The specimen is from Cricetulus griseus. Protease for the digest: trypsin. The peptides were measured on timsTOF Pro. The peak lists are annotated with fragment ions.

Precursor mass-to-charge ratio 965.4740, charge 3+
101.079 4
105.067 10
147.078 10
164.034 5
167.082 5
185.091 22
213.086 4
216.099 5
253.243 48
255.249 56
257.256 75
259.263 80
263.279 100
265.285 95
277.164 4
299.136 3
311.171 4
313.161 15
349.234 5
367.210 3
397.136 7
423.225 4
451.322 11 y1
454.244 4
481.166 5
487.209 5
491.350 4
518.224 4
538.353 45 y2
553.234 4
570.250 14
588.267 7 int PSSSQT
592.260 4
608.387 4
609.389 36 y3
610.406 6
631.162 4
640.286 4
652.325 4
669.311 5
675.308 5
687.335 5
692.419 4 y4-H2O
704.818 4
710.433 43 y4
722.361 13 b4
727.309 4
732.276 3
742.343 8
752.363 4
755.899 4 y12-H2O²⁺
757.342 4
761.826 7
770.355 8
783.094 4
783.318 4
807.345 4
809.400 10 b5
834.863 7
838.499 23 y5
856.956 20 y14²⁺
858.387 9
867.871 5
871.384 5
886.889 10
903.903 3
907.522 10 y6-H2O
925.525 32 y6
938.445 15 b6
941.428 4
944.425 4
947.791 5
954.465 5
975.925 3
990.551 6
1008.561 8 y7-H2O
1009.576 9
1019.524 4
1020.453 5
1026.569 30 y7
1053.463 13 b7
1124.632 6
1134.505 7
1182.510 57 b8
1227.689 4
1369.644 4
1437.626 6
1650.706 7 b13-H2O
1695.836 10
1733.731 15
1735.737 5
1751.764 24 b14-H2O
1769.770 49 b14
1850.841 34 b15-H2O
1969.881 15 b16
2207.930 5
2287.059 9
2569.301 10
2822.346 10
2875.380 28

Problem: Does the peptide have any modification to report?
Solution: Yes, as follows: a TMTpro tag on the N-terminus and a TMTpro tag on K22.

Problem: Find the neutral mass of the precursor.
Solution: That works out to 2893.400 Da: (m/z − 1.00728) × 3.

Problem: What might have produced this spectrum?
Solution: (tmtpro)-DSQSSEDEPSSSQTVTSQTASK(tmtpro)
ID confidence: 99%

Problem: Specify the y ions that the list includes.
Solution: y1, y2, y3, y4, y5, y6, y7 and y14.